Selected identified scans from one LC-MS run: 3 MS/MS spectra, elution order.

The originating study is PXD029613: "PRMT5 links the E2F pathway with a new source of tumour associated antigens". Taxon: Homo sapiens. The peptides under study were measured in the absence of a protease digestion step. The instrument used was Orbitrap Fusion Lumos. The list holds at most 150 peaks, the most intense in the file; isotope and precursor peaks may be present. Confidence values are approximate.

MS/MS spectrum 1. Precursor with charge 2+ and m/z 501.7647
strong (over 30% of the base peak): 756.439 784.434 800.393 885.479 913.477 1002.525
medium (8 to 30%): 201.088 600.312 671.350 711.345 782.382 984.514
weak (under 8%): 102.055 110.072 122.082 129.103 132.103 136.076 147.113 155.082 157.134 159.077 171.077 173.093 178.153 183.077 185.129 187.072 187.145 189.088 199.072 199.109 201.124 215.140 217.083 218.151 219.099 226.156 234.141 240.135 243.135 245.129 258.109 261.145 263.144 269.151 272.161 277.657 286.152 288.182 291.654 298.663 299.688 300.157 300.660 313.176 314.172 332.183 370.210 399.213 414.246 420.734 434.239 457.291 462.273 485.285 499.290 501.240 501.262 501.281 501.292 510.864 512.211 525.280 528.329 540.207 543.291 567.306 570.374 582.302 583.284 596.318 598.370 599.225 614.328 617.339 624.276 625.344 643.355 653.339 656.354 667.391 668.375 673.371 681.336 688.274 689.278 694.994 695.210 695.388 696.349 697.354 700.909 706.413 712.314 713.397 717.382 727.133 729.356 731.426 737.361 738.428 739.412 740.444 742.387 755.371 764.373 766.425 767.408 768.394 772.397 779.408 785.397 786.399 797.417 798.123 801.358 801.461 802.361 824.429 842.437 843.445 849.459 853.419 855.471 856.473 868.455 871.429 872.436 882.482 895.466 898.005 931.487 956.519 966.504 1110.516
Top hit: REKADALEA
Estimated probability: 0.99
Mods: none; Intensity explained: 69%; Protein match: Bromodomain adjacent to zinc finger domain protein 1A (BAZ1A, Q9NRL2); Location: 329-337; Protein's organism: Homo sapiens; Measured neutral mass: 1001.515 Da
Labelled peaks: 102.055 = imm. E; 201.088 = y2-H2O; 219.099 = y2; 234.141 = b4-H2O²⁺; 258.109 = internal-ADA; 286.152 = b2; 291.654 = b5-H2O²⁺; 300.157 = internal-DAL; 300.660 = b5²⁺; 314.172 = y3-H2O; 332.183 = y3; 414.246 = b3; 457.291 = a4; 485.285 = b4; 582.302 = b5-H2O; 583.284 = b5-NH3; 600.312 = b5; 643.355 = a6; 653.339 = b6-H2O; 671.350 = b6; 717.382 = y7; 756.439 = a7; 766.425 = b7-H2O; 767.408 = b7-NH3; 784.434 = b7; 885.479 = a8; 895.466 = b8-H2O; 913.477 = b8; 1002.525 = prec

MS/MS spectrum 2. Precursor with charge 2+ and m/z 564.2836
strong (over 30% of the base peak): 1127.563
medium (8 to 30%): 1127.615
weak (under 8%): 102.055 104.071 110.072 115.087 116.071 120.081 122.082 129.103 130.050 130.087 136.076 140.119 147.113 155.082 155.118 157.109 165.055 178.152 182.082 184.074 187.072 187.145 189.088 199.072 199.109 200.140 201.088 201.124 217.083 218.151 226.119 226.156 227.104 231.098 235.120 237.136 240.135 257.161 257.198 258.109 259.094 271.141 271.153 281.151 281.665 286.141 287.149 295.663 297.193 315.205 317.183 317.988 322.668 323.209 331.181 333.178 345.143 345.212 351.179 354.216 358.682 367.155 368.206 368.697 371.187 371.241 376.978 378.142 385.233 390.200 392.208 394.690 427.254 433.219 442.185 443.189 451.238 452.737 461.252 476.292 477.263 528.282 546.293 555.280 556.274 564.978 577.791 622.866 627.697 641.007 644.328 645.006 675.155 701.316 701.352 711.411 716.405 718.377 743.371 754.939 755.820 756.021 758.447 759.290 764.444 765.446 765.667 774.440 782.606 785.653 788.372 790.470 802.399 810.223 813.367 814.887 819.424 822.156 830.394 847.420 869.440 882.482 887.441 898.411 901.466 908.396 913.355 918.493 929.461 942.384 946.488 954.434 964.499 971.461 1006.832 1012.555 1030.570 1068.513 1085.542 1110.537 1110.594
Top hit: RNRYAGEVY
Estimated probability: 0.90
Mods: none; Intensity explained: 79%; Protein match: Phosphatidylinositol 4-kinase alpha (PI4KA, P42356); Location: 1146-1154; Protein's organism: Homo sapiens; Measured neutral mass: 1126.553 Da
Labelled peaks: 102.055 = imm. E; 136.076 = imm. Y; 182.082 = y1; 271.153 = b2; 281.151 = y2; 287.149 = b4-NH3²⁺; 295.663 = b4²⁺; 322.668 = b5-NH3²⁺; 331.181 = b5²⁺; 351.179 = b6-NH3²⁺; 427.254 = b3; 555.280 = prec-H2O²⁺; 644.328 = b5-NH3; 701.316 = y6; 701.352 = b6-NH3; 718.377 = b6; 819.424 = a7; 830.394 = b7-NH3; 847.420 = b7; 918.493 = a8; 929.461 = b8-NH3; 946.488 = b8; 954.434 = y8-NH3; 971.461 = y8; 1127.563 = prec

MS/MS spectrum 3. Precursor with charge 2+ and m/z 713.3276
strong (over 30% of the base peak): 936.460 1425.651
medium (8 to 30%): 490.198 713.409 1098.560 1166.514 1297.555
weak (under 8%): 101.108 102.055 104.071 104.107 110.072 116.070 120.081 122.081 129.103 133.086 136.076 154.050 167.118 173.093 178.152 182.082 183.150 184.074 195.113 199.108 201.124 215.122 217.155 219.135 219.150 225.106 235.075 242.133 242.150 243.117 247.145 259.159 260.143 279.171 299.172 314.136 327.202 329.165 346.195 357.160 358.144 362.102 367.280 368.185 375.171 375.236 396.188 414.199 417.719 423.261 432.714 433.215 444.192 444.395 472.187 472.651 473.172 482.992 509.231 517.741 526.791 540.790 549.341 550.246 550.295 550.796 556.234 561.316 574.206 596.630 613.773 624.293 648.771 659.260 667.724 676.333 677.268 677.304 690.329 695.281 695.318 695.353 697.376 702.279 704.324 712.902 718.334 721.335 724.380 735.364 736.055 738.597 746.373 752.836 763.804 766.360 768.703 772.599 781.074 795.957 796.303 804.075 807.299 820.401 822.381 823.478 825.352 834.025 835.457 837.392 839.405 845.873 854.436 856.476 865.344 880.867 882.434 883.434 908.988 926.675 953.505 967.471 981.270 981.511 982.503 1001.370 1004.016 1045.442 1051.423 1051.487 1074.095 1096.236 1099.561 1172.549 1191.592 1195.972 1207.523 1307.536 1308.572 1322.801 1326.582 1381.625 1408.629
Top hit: KMDDPDYWRTV
Estimated probability: 0.99
Mods: none; Intensity explained: 69%; Protein match: Ribosome biogenesis protein BOP1 (BOP1, Q14137); Location: 175-185; Protein's organism: Homo sapiens; Measured neutral mass: 1424.641 Da
Labelled peaks: 101.108 = a1; 136.076 = imm. Y; 201.124 = y2-H2O; 219.135 = y2; 242.133 = b2-H2O; 243.117 = b2-NH3; 260.143 = b2; 357.160 = b3-H2O; 358.144 = b3-NH3; 362.102 = internal-MDD; 375.171 = b3; 375.236 = y3; 472.187 = b4-H2O; 473.172 = b4-NH3; 490.198 = b4; 561.316 = y4; 702.279 = b6; 704.324 = prec-H2O²⁺; 718.334 = internal-PDYWR; 724.380 = y5; 822.381 = y6-NH3; 839.405 = y6; 865.344 = b7; 936.460 = y7; 1051.423 = b8; 1051.487 = y8; 1166.514 = y9; 1207.523 = b9; 1297.555 = y10; 1308.572 = b10; 1425.651 = prec